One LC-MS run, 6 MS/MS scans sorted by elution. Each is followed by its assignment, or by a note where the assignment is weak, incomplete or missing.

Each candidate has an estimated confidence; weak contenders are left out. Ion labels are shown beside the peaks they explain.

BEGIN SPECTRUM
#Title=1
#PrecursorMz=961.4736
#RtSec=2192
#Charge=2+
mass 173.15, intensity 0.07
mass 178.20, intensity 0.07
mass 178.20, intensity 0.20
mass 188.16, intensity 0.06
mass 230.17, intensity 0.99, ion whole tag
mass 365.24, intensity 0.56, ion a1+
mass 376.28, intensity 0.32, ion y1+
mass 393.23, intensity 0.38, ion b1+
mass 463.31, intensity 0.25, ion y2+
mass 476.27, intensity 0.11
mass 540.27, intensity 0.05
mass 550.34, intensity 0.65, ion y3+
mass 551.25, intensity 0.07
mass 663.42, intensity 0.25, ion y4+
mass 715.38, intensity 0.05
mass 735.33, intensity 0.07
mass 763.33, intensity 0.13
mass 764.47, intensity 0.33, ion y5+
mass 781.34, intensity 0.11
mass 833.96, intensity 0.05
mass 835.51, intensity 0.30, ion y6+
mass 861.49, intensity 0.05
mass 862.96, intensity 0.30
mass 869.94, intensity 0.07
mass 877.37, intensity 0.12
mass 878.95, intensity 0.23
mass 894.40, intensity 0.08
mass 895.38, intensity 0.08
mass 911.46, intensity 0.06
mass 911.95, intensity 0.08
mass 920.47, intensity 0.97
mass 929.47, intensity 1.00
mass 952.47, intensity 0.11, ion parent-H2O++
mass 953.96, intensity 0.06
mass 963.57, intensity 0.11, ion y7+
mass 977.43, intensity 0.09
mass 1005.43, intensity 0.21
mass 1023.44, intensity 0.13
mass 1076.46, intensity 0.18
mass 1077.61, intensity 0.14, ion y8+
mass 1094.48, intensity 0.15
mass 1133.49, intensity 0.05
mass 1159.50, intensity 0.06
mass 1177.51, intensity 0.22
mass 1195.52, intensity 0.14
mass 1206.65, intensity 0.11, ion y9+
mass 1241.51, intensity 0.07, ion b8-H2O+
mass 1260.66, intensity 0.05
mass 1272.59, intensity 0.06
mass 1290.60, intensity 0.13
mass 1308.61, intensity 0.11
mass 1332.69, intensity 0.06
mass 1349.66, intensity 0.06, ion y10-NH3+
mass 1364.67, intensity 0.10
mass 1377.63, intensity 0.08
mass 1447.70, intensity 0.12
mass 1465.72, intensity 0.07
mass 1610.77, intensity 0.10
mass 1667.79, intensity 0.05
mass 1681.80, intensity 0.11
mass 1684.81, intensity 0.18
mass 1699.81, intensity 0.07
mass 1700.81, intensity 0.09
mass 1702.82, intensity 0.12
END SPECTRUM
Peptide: [TMT6plex]-YM[Dioxidation]C[Carbamidomethyl]ENQATISSK[TMT6plex]
Confidence in the match: strong
Source protein: Albumin (Alb, P07724)
Protein positions: 287-298
Organism: Mus musculus
Measured neutral mass: 1920.933 Da

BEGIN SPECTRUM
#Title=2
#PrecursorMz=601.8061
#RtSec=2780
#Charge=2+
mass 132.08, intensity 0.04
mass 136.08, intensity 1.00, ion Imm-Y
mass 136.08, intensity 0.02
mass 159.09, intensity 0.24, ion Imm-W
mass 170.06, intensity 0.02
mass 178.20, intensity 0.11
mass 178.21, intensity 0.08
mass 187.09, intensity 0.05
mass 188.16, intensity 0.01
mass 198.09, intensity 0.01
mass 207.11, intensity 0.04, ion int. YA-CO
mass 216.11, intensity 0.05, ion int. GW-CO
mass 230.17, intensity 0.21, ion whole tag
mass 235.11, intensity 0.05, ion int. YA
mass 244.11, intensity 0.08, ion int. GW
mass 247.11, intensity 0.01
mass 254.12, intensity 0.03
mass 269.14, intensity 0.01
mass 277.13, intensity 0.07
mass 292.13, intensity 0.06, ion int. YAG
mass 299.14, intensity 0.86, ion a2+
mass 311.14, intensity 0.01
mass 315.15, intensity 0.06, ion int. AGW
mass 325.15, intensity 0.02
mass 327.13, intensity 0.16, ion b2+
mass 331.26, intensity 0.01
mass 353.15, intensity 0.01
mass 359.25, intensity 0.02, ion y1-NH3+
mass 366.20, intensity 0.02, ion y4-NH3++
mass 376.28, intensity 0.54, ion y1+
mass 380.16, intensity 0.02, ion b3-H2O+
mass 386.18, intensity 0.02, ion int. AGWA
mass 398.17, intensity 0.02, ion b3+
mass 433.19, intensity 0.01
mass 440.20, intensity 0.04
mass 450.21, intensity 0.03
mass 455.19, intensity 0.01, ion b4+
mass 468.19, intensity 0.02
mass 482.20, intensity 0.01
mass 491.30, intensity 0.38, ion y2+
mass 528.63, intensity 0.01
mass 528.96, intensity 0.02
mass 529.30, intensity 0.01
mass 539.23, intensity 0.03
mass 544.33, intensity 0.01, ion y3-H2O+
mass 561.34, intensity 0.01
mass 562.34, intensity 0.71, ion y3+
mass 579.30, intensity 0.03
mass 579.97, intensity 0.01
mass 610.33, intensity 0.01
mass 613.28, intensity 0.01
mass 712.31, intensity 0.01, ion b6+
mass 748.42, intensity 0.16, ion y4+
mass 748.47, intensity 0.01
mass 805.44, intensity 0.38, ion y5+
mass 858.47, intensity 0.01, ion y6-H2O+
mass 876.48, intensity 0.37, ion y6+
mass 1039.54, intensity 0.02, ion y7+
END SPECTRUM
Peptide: YYAGWADK[TMT6plex]
Confidence in the match: very strong
Measured neutral mass: 1201.598 Da

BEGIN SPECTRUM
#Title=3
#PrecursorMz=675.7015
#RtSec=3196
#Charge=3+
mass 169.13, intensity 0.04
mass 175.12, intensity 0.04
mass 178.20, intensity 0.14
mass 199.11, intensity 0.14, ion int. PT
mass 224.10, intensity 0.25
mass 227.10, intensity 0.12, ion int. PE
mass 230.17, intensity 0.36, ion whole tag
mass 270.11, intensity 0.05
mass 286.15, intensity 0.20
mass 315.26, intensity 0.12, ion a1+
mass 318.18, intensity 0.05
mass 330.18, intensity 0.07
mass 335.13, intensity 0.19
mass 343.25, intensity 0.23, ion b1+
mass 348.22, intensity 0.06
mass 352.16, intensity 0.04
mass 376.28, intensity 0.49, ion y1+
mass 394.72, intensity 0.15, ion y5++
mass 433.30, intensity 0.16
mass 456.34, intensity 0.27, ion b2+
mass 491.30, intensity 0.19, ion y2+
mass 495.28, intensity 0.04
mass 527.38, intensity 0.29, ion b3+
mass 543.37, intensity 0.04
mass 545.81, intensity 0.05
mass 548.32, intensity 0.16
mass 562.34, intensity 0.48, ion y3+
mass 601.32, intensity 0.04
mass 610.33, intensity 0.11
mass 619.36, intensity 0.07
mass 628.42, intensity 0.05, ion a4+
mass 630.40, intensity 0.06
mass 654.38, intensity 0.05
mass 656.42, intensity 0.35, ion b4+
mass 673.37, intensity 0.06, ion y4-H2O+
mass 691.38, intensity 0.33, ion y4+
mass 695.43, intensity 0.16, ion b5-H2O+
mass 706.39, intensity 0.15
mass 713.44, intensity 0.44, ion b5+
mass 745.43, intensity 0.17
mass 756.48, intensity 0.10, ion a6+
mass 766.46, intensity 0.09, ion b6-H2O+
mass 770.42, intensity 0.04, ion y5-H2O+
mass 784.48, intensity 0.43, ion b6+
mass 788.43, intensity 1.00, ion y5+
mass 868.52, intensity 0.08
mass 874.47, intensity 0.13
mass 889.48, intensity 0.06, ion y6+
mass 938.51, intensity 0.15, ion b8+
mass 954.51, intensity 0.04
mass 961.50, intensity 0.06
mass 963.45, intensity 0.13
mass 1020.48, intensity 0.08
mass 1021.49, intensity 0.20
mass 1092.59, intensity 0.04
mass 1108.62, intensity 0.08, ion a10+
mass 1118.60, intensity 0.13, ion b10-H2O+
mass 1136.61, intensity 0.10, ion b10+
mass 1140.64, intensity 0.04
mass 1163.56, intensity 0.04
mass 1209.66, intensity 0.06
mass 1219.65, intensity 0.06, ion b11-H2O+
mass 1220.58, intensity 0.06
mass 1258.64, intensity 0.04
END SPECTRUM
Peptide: [TMT6plex]-IIAEGAN[Ammonia-loss]GPTTPEADK[TMT6plex]
Confidence in the match: moderate
Measured neutral mass: 2024.083 Da

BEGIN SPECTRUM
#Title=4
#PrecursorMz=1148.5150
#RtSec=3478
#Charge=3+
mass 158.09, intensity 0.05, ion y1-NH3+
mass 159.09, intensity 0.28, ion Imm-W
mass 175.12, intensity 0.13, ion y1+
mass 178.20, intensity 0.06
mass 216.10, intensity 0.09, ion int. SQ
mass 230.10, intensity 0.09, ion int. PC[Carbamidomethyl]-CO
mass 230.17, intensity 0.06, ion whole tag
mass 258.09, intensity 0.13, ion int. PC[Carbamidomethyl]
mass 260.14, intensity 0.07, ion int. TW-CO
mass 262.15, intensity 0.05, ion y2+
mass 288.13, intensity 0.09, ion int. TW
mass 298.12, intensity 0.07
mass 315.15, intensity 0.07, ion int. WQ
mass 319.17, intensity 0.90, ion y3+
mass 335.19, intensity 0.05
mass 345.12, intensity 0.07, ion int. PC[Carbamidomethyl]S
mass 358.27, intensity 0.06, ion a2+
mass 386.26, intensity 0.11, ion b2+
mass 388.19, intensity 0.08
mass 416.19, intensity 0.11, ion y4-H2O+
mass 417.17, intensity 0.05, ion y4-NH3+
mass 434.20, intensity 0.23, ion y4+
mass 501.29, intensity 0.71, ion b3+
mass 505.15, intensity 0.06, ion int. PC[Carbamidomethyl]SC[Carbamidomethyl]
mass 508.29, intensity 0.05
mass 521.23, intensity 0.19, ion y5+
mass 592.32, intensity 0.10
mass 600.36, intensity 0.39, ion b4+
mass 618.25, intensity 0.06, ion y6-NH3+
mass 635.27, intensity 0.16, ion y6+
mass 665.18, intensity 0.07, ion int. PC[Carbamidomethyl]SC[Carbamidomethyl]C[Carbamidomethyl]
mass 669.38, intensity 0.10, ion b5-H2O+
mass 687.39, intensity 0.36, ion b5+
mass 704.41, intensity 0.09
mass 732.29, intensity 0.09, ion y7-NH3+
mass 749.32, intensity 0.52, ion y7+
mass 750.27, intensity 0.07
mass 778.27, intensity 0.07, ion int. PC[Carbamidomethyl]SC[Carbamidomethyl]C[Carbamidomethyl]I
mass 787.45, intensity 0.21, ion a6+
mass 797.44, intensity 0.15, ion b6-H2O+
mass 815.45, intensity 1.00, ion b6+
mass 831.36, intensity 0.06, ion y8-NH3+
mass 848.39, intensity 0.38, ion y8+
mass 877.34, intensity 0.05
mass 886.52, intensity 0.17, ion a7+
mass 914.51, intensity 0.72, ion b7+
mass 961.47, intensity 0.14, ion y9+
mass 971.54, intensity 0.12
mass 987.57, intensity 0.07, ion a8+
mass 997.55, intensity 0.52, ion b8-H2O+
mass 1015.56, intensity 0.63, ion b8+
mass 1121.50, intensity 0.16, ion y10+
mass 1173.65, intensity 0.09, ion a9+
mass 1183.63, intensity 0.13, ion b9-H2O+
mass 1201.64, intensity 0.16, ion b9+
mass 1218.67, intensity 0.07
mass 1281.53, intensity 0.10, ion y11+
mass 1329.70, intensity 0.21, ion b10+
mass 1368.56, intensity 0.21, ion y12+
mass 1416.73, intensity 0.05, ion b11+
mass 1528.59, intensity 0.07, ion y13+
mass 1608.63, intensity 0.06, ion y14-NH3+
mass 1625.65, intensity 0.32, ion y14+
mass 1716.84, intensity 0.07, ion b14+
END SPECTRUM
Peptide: [TMT6plex]-GVDVSQVTWQSQGDTPC[Carbamidomethyl]SC[Carbamidomethyl]C[Carbamidomethyl]IVNNSN[Deamidated]GSR as its M+1 isotope
Confidence in the match: strong
Source protein: Ketohexokinase (Khk, P97328)
Protein positions: 80-108
Organism: Mus musculus
Measured neutral mass: 3442.523 Da (M+1 peak)

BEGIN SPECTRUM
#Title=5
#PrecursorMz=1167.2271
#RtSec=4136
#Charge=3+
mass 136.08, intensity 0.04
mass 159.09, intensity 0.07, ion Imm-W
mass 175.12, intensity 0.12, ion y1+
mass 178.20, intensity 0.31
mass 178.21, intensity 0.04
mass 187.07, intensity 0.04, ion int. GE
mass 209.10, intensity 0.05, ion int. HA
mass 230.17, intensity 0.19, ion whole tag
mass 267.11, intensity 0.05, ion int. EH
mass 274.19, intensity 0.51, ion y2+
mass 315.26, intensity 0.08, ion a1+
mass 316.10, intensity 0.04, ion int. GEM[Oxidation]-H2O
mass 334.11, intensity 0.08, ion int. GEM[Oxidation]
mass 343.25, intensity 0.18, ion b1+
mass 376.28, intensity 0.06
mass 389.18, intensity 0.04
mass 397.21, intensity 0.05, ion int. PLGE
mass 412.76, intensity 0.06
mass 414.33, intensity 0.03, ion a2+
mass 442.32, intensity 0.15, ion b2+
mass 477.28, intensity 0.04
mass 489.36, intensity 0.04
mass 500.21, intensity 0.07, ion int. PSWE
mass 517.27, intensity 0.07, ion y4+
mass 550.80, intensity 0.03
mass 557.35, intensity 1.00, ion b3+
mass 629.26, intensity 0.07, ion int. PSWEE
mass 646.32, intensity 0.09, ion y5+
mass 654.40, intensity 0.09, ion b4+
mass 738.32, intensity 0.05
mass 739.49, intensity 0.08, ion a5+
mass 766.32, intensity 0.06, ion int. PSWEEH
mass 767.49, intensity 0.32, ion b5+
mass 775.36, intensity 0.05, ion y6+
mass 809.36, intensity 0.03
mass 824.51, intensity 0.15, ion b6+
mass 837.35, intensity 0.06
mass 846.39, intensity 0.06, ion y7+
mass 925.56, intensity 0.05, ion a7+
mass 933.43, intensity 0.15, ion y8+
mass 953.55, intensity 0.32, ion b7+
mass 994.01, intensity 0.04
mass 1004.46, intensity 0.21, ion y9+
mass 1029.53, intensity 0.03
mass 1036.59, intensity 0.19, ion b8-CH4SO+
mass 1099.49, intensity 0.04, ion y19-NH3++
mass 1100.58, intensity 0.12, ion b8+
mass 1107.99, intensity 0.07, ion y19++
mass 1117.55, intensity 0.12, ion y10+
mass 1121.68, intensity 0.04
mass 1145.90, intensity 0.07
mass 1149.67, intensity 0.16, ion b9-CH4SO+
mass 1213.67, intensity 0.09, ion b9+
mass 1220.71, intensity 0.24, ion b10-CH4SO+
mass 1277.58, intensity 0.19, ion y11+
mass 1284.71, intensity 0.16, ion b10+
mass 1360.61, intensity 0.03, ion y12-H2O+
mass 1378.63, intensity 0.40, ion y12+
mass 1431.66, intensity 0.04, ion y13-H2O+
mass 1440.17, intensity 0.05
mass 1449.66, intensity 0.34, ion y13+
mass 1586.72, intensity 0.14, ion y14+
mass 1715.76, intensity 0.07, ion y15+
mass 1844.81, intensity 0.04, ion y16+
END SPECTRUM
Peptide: [TMT6plex]-LVDPLGEM[Oxidation]LAPSWEEHATC[Carbamidomethyl]LASAEEQDVR as its M+1 isotope
Confidence in the match: very strong
Source protein: Phosphoacetylglucosamine mutase (Pgm3, Q9CYR6)
Protein positions: 75-103
Organism: Mus musculus
Measured neutral mass: 3498.659 Da (M+1 peak)

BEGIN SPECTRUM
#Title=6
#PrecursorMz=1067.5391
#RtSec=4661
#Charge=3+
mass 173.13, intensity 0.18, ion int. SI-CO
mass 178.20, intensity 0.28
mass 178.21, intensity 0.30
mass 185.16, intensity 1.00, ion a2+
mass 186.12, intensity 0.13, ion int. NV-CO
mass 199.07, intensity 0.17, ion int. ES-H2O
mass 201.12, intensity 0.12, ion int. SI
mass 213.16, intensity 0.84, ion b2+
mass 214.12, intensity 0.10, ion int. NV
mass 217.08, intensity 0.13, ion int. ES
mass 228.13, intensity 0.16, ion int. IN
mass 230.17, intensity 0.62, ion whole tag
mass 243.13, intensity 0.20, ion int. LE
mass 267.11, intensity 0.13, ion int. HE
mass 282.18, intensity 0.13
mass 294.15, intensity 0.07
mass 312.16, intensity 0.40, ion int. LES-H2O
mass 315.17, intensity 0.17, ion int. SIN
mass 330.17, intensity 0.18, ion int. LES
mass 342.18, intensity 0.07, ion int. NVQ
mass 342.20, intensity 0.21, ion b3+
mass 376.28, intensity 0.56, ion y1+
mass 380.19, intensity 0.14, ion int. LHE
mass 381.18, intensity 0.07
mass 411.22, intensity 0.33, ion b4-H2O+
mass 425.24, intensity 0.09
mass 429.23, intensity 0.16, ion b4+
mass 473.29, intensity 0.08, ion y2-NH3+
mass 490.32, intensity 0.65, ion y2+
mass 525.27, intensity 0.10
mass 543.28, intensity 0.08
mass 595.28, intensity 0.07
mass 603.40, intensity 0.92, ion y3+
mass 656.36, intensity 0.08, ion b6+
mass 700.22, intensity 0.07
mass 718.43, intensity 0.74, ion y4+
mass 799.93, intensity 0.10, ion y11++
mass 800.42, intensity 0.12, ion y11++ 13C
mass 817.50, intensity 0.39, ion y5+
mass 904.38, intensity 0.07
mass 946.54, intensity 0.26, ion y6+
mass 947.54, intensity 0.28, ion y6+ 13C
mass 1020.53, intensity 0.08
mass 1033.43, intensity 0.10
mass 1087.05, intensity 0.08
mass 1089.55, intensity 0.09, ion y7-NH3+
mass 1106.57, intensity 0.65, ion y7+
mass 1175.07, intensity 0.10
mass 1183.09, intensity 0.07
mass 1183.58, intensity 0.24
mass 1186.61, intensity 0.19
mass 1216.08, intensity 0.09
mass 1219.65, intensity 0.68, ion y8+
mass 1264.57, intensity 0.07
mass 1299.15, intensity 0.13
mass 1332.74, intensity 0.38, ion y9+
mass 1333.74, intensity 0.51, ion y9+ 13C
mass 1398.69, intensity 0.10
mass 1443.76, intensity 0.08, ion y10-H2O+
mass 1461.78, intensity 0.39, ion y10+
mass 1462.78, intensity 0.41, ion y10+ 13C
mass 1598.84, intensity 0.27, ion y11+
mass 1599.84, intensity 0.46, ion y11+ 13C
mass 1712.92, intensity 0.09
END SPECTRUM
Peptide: VLESINVQM[Oxidation]DENTLHEILC[Carbamidomethyl]EVDLNK[TMT6plex]
Confidence in the match: very strong
Source protein: Glycerol-3-phosphate dehydrogenase, mitochondrial (Gpd2, Q64521)
Protein positions: 651-675
Organism: Mus musculus
Measured neutral mass: 3199.595 Da

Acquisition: Origin (species): Mus musculus. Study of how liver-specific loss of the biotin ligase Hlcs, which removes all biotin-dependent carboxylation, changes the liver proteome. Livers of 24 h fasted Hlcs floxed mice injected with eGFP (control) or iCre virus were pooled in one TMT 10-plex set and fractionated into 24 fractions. Digestion enzyme: trypsin. Acquisition details: instrument Orbitrap Fusion Lumos, fragmentation HCD.